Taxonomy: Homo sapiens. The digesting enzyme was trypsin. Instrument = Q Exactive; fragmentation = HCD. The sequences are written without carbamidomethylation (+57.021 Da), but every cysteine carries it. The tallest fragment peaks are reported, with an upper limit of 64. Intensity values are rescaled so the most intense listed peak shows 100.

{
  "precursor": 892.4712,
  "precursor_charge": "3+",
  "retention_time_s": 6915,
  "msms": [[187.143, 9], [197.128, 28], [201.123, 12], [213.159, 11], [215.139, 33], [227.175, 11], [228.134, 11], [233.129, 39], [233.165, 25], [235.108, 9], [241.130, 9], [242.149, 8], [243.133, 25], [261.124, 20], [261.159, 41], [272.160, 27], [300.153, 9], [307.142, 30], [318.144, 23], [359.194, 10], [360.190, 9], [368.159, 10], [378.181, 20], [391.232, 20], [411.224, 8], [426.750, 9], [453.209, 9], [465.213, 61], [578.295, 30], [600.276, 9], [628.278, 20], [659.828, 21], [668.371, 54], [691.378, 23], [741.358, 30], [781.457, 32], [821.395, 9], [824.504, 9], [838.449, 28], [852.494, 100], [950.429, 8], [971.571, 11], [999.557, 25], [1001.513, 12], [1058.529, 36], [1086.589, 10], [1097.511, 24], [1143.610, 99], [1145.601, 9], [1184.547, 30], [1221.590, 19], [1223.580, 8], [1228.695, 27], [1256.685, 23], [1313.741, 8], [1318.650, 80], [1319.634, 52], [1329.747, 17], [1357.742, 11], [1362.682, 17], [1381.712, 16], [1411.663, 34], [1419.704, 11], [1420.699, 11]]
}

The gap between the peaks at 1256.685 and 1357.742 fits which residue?
The match is threonine (T): gap 101.057, residue mass 101.048.

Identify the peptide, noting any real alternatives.
* TRPVVDLAFSGITPYGYFLISACK, firm, 99%

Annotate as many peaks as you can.
852.494 = b8 | 1143.610 = b11 | 1318.650 = y11 | 465.213 = y4 | 668.371 = b6 | 261.159 = int FL | 233.129 = int PY-CO | 1058.529 = y9 | 215.139 = int IT | 781.457 = b7 | 578.295 = y5 | 307.142 = y2 | 741.358 = int PYGYFL | 197.128 = int PV | 838.449 = y7 | 1228.695 = a12 | 272.160 = int GIT | 233.165 = int FL-CO | 999.557 = b9 | 318.144 = int PYG | 1256.685 = b12 | 691.378 = y6 | 659.828 = y11++ | 261.124 = int PY | 378.181 = y3 | 628.278 = int PYGYF | 391.232 = b7++ | 1221.590 = y10 | 1329.747 = a13 | 201.123 = int IS | 1001.513 = y8 | 971.571 = a9 | 1357.742 = b13 | 1420.699 = y12 M+1 | 1419.704 = y12 | 227.175 = int LI | 1086.589 = b10 | 368.159 = int GYF | 359.194 = int SGIT | 235.108 = int FS | 426.750 = b8++ | 241.130 = b2-NH3 | 187.143 = int IT-CO | 300.153 = int DLA | 411.224 = int PVVD

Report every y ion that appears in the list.
y2, y3, y4, y5, y6, y7, y8, y9, y10, y11 and y12.

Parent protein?
Serine-threonine kinase receptor-associated protein (STRAP, Q9Y3F4), residues 14 to 37.

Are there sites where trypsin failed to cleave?
Zero.